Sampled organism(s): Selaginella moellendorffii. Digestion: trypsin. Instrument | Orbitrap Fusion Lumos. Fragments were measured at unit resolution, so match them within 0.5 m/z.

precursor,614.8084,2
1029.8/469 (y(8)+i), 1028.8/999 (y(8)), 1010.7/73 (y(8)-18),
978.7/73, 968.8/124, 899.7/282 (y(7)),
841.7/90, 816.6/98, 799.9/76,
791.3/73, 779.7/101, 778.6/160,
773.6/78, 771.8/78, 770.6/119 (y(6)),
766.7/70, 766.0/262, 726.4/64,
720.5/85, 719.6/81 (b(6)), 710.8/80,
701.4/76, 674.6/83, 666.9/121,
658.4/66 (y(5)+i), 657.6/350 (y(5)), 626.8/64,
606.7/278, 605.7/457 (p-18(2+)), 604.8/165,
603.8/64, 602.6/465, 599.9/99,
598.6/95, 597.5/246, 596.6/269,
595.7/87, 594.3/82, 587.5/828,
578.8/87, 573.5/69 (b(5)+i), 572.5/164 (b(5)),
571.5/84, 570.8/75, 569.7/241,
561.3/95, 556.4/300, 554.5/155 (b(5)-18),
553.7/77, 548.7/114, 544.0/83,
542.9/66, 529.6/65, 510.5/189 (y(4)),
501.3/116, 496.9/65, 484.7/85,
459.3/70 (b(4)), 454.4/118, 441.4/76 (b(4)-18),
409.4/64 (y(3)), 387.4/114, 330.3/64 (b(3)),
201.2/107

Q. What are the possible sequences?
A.
- TVEEIFTDFK: 99%

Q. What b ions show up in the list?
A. b3, b4, b5 and b6.

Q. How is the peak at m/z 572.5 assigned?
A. m/z 572.5 represents b(5), namely the first 5 residues (TVEEI), charge 1+.

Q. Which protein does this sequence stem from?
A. PHD-type domain-containing protein (SELMODRAFT_268058, D8S1D4), residues 11 to 20.